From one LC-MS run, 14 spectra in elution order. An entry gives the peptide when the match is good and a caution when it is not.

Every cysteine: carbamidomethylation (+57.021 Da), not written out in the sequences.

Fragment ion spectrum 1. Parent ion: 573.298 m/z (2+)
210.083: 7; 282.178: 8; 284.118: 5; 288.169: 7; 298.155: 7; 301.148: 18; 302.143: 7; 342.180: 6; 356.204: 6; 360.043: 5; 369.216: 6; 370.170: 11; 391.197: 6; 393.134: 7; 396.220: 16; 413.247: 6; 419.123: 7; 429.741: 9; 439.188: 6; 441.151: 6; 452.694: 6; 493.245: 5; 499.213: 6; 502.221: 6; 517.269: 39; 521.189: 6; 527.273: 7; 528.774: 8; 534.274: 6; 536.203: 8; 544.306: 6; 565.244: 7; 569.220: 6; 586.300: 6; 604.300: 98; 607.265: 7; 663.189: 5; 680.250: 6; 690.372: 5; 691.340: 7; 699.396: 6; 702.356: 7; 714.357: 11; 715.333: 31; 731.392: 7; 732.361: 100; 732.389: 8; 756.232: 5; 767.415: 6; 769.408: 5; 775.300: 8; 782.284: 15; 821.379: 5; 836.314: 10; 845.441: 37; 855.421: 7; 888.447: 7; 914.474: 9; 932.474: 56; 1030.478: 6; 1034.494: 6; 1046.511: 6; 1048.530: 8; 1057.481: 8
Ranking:
  VNSLQSGTPSR - 99%
Fragment assignments:
b3: 301.148
b4-18: 396.220
y5: 517.269
y6: 604.300
y7-17: 715.333
y7: 732.361
y8: 845.441
y9: 932.474
y10: 1046.511

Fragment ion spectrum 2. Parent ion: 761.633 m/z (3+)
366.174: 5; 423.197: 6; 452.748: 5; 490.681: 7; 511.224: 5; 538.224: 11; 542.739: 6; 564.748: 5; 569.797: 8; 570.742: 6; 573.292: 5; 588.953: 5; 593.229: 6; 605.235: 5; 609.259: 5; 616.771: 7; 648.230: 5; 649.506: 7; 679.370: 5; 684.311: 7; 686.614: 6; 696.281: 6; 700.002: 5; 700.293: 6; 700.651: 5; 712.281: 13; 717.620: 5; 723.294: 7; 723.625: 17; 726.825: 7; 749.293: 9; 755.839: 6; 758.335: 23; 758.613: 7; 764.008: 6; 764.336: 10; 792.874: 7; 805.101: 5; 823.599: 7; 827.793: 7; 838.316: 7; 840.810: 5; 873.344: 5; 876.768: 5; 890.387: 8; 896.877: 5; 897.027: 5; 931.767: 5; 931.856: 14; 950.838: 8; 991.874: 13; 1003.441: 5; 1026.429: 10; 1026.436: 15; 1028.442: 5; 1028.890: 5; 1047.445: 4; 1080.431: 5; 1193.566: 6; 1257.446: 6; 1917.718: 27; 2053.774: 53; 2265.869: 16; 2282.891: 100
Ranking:
  DLHGDACDNCVHMENPDQR - 90%
Fragment assignments:
b3: 366.174
b4: 423.197
b9-18^2+: 490.681
b5: 538.224
b6: 609.259
y11^2+: 700.293
y18^3+: 723.294
y12-17^2+: 749.293
y6: 758.335
b14^2+: 827.793
y14^2+: 873.344
y16-17^2+: 950.838
y8: 1026.436
b11: 1257.446
y16: 1917.718
precursor: 2282.891

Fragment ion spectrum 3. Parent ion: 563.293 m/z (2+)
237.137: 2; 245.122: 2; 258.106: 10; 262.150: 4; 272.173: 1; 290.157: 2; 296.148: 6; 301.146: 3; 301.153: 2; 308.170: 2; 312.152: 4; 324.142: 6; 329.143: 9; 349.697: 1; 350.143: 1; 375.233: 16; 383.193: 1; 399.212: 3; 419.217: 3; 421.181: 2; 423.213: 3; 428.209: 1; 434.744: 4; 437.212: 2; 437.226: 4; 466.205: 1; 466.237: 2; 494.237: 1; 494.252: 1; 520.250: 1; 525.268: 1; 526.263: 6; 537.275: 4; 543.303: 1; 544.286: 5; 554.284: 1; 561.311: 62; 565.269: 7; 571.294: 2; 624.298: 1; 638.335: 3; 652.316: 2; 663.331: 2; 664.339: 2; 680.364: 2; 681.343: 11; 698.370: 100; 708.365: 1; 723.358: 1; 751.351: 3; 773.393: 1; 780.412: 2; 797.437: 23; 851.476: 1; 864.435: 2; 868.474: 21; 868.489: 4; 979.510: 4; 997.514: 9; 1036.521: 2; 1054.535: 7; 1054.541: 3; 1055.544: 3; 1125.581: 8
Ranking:
  AGEAVHWLSR - 99%
Fragment assignments:
y2-17: 245.122
b3: 258.106
y2: 262.150
HW-28 internal: 296.148
AVH internal: 308.170
HW internal: 324.142
b4: 329.143
y3: 375.233
VHW internal: 423.213
b5: 428.209
y7^2+: 434.744
EAVH internal: 437.212
HWL internal: 437.226
AVHW internal: 494.252
a6: 537.275
y4-18: 543.303
y4-17: 544.286
precursor-18^2+: 554.284
y4: 561.311
b6: 565.269
y5-18: 680.364
y5-17: 681.343
y5: 698.370
a7: 723.358
b7: 751.351
y6-17: 780.412
y6: 797.437
b8: 864.435
y7: 868.474
y8-18: 979.510
y8: 997.514
y9-18: 1036.521
y9: 1054.541
y9 iso1: 1055.544
precursor: 1125.581

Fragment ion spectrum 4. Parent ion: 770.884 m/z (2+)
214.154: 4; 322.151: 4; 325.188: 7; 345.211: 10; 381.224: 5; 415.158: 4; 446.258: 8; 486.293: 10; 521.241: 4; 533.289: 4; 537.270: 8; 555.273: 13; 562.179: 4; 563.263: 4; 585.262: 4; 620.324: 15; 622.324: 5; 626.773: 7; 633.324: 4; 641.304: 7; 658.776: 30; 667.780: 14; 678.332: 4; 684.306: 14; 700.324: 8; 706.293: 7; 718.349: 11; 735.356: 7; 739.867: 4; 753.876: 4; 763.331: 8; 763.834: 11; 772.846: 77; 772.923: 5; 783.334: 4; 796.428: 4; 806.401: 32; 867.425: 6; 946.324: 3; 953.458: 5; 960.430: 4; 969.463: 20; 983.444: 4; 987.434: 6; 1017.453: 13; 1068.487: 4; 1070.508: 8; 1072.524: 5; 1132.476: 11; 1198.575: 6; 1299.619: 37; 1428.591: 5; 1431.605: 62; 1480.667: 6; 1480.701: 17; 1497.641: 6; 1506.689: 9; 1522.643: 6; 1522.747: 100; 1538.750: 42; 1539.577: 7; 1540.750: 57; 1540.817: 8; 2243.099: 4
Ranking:
  QITQTYWSSTPTK - 99%
Fragment assignments:
a2: 214.154
b3-18: 325.188
y3: 345.211
y4: 446.258
y5: 533.289
b5-17: 555.273
y6: 620.324
y11-18^2+: 641.304
b6: 735.356
y7: 806.401
y8: 969.463
y9: 1070.508
y10: 1198.575
y11: 1299.619
precursor: 1540.750

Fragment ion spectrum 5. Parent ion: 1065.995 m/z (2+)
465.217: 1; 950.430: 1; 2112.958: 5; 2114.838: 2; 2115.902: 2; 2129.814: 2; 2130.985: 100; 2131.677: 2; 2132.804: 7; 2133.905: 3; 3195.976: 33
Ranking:
  VNNHLFNQDVSAYNNPER - 60%
  another sequence or form - 40%
Fragment assignments:
b4: 465.217
y8: 950.430
precursor: 2130.985

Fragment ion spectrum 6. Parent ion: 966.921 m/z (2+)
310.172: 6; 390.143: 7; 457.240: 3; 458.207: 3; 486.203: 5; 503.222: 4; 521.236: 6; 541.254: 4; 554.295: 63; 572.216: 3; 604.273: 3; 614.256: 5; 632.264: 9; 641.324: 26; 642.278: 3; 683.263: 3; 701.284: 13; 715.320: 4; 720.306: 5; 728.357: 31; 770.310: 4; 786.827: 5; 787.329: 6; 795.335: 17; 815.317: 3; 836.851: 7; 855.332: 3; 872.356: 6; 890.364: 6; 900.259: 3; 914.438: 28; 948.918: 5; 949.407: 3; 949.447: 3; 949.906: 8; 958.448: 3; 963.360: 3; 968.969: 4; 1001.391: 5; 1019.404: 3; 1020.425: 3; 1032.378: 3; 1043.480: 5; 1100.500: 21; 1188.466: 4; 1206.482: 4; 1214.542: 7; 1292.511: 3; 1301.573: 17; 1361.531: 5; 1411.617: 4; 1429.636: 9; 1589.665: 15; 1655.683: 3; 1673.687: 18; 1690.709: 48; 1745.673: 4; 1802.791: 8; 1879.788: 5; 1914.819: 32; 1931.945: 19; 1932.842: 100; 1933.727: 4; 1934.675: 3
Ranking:
  EITCQSNGEWSSPFYK - 99%
Fragment assignments:
y2: 310.172
TCQ internal: 390.143
y3: 457.240
b4-18: 486.203
y4: 554.295
a5: 604.273
b5-18: 614.256
b5: 632.264
y5: 641.324
y11-18^2+: 642.278
b6-18: 701.284
y12^2+: 715.320
y6: 728.357
y13-17^2+: 786.827
y13-17^2+ iso1: 787.329
y13^2+: 795.335
y14-18^2+: 836.851
b8-18: 872.356
b8: 890.364
y7: 914.438
b9-18: 1001.391
b9: 1019.404
y8: 1043.480
y9: 1100.500
b10-17: 1188.466
y10: 1214.542
b11: 1292.511
y11: 1301.573
b12-18: 1361.531
y12-18: 1411.617
y12: 1429.636
y13: 1589.665
y14-17: 1673.687
y14: 1690.709
precursor: 1932.842

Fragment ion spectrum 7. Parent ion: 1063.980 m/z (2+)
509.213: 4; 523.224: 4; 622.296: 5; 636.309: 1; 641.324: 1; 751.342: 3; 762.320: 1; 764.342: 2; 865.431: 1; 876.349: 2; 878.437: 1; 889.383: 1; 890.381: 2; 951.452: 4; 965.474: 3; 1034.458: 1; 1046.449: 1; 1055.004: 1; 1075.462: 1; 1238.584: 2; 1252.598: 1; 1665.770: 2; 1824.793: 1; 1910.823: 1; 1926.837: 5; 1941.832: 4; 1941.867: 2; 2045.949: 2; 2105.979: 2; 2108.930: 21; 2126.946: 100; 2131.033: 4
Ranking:
  SITCQGNQWTSLELSCSR - 90%
Fragment assignments:
y4: 509.213
y5: 622.296
y6: 751.342
b8: 889.383
y8: 951.452
b9: 1075.462
y10: 1238.584
y14: 1665.770
y16: 1926.837
precursor: 2126.946

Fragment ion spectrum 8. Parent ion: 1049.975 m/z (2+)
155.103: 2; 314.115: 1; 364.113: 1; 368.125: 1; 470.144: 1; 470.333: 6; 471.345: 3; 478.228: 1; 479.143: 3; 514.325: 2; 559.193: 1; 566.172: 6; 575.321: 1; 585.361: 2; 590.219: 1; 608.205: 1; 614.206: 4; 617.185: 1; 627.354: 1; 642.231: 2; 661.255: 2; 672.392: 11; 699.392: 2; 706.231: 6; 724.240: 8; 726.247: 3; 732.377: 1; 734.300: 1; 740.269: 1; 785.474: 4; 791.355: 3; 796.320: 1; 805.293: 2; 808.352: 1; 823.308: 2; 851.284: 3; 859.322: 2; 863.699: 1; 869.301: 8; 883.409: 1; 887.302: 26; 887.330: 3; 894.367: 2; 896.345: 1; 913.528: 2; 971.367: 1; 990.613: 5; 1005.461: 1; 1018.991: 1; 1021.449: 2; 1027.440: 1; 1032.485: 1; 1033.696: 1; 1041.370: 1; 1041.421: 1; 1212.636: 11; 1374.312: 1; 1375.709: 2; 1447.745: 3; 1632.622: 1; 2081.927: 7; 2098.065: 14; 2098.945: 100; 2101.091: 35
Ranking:
  M(+15.99)SEDSSAYPSDQISDPLIK - 99%
Fragment assignments:
b3: 364.113
y4: 470.333
b4: 479.143
b5: 566.172
y5: 585.361
y6: 672.392
b7-18: 706.231
b7: 724.240
y7: 785.474
b8-64: 823.308
b8-18: 869.301
b8: 887.302
y8: 913.528
y11: 1212.636
y12: 1375.709
precursor: 2098.945

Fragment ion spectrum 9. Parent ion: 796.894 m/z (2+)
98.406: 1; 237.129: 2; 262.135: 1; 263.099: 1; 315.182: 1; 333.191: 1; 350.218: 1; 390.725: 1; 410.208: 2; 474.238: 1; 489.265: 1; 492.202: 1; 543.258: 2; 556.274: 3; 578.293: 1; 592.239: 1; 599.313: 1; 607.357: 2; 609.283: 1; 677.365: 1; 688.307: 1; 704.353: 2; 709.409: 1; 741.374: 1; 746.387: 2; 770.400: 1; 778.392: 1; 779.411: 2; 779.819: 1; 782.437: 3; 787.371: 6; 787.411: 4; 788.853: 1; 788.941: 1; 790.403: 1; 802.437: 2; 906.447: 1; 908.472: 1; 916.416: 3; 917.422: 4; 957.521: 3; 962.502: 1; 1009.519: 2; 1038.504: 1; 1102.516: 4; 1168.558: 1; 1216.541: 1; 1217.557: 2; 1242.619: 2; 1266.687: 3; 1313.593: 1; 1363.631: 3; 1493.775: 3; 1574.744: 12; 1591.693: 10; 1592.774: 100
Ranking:
  KTFNSVTQMFFDK - 90%
Fragment assignments:
y2: 262.135
b4-17: 474.238
y9-17^2+: 543.258
y4: 556.274
b5: 578.293
b6: 677.365
b7: 778.392
b8: 906.447
y7: 916.416
y7 iso1: 917.422
y9: 1102.516
y10: 1216.541
y11: 1363.631
precursor: 1592.774

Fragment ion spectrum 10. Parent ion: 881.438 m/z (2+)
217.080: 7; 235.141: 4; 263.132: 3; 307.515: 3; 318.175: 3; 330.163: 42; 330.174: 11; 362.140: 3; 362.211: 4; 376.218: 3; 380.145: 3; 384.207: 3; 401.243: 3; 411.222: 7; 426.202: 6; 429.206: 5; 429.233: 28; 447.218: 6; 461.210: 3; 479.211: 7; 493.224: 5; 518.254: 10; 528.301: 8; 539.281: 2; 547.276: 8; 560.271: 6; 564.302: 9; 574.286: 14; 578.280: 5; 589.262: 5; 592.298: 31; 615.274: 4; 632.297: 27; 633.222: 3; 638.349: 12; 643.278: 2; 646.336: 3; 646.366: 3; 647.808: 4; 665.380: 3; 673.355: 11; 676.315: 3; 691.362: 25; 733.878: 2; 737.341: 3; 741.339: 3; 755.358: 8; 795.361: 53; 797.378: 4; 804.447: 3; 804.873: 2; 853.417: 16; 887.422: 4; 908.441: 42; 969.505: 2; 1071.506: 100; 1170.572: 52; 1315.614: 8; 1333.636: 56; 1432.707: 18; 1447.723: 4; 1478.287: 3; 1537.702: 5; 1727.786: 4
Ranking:
  SEIVYVYIYNAEGNK - 99%
Fragment assignments:
b2: 217.080
y3: 318.175
b3: 330.163
IVY internal: 376.218
b4-18: 411.222
YVY internal: 426.202
y4-18: 429.206
b4: 429.233
y4: 447.218
y5: 518.254
YVYI internal: 539.281
a5: 564.302
b5-18: 574.286
b5: 592.298
y6-17: 615.274
y6: 632.297
b6-18: 673.355
b6: 691.362
y7: 795.361
y8: 908.441
y9: 1071.506
y10: 1170.572
y11-18: 1315.614
y11: 1333.636
y12: 1432.707

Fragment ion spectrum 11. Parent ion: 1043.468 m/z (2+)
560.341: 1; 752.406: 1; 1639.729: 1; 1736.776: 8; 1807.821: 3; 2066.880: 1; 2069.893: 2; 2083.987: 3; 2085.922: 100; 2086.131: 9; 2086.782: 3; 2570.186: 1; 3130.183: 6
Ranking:
  MFAPHNDYITFACQWGK - 60%
  another sequence or form - 40%
Fragment assignments:
y13: 1639.729
y14: 1736.776
y15: 1807.821
precursor: 2085.922

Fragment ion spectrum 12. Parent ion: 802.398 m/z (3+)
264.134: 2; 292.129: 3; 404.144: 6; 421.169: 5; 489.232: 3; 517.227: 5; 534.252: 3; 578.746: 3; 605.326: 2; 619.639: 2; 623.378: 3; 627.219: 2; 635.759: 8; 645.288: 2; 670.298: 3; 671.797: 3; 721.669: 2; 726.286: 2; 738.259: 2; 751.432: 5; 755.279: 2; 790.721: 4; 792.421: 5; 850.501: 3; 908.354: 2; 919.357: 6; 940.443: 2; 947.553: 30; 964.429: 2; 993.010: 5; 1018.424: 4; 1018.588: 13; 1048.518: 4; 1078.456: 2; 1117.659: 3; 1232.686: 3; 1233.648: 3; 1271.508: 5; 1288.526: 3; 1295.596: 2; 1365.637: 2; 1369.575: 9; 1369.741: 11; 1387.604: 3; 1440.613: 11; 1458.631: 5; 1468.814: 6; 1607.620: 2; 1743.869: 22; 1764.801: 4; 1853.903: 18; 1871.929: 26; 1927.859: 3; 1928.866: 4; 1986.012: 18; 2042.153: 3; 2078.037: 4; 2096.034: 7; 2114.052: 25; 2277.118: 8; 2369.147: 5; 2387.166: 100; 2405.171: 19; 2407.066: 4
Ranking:
  QYELQCDVHDVAPVQYLTVK - 99%
Fragment assignments:
a2: 264.134
b2: 292.129
b3-17: 404.144
b3: 421.169
b4-17: 517.227
b4: 534.252
y5: 623.378
b10-18^2+: 635.759
b5-17: 645.288
y6: 751.432
y14^2+: 792.421
y7: 850.501
b7-18: 919.357
y8: 947.553
b16-18^2+: 964.429
y17^2+: 993.010
b8-18: 1018.424
y9: 1018.588
y18-18^2+: 1048.518
y10: 1117.659
y11: 1232.686
b10-17: 1271.508
b10: 1288.526
b11-18: 1369.575
y12: 1369.741
b11: 1387.604
b12-18: 1440.613
b12: 1458.631
y13: 1468.814
y15: 1743.869
b15-18: 1764.801
y16-18: 1853.903
y16: 1871.929
b16-18: 1927.859
b16-18 iso1: 1928.866
y18-18: 2096.034
y18: 2114.052
y19: 2277.118
precursor: 2405.171

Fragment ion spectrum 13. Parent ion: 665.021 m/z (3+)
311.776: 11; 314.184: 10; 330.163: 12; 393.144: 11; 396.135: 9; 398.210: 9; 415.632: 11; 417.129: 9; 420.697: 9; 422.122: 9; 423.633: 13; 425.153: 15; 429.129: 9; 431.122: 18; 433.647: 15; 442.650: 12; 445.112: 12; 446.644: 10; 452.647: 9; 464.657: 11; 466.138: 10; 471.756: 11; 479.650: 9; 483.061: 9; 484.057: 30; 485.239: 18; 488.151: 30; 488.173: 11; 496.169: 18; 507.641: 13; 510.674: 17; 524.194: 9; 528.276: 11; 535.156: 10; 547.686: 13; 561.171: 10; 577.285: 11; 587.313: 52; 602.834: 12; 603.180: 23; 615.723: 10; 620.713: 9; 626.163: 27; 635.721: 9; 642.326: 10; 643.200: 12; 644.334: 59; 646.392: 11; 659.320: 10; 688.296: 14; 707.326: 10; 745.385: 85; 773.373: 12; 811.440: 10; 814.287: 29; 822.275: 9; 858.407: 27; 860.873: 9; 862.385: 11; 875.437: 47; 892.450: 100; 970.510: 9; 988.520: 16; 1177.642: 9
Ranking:
  QALTSM(+15.99)GLGLLFTGPDLSR - 90%
Fragment assignments:
TSM(+15.99)G internal: 393.144
y5: 587.313
y6: 644.334
b7-17: 688.296
y7: 745.385
b9-17: 858.407
b9: 875.437
y8: 892.450
b10-18: 970.510
b10: 988.520

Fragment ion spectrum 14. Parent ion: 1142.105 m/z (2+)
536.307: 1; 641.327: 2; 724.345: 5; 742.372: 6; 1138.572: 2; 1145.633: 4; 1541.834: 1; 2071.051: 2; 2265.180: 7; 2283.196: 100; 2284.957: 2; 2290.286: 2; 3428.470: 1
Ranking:
  IVGGNEATPGEIPWQVVFIEK - 90%
Source protein: Coagulation factor IX (f9b, A0A8C1JWZ6)
Fragment assignments:
y4: 536.307
b7: 641.327
b8: 742.372
b12: 1138.572
y9: 1145.633
y13: 1541.834
y19: 2071.051
precursor: 2283.196

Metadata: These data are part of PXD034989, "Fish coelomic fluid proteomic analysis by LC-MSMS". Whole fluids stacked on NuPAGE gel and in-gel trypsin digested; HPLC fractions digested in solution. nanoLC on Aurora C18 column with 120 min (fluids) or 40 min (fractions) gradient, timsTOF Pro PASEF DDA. Proteolysis: trypsin. Spectra were acquired on timsTOF Pro.